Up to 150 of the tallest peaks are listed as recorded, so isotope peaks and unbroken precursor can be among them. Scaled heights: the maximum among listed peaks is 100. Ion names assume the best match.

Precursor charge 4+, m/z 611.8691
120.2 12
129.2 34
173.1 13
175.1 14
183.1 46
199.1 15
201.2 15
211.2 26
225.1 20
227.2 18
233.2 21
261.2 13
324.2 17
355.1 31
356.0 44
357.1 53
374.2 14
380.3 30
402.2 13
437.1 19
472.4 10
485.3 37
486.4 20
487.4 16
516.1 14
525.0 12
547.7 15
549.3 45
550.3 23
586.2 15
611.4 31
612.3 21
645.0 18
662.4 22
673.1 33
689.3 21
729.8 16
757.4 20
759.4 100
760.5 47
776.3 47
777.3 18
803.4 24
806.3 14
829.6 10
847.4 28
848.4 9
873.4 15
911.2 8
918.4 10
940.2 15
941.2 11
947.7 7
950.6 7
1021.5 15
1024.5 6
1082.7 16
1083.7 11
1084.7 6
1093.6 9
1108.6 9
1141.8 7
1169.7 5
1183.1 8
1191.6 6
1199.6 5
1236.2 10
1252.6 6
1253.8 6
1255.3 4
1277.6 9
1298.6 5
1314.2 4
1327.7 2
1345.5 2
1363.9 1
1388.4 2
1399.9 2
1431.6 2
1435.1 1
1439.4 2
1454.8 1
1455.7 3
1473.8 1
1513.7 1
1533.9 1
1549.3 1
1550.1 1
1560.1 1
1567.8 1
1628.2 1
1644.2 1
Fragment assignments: 175.1 [y1 +R] | 402.2 [y3 +IN] | 549.3 [y4 +F] | 759.4 [y6 +PI] | 380.3 [y6^2+] | 1082.7 [y9 +PLL] | 225.1 [b2 +HS] | 324.2 [b3 +V] | 525.0 [b14^3+] | 673.1 [b12-H2O^2+] | 662.4 [y5 or b6] | 757.4 [b7-H2O or b20^3+] | 120.2 [immonium F] | 760.5 [y6 iso1] | 1083.7 [y9 iso1]
Peptide: HSVIKPINTPFKPLLPIFINR
Conf.: very high
Modifications: none
Chemical formula: C118H190N30O26
Bond coverage: 8 of 20
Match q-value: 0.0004
Precursor neutral mass: 2443.447 Da
Stretches of unproven order: H1-S2, I4-K12, P13-L14, P16-I17, I19-N20

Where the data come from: Sample source (organism): Xenopus laevis. The sample: material: egg extract; extract: biotinylated H3.3 N-terminal tail peptide pull-down, streptavidin beads. Cleavage enzyme: trypsin. The instrument was Orbitrap Fusion, and the fragmentation method was HCD. Low-resolution MS/MS; allow 0.5 m/z on fragment masses.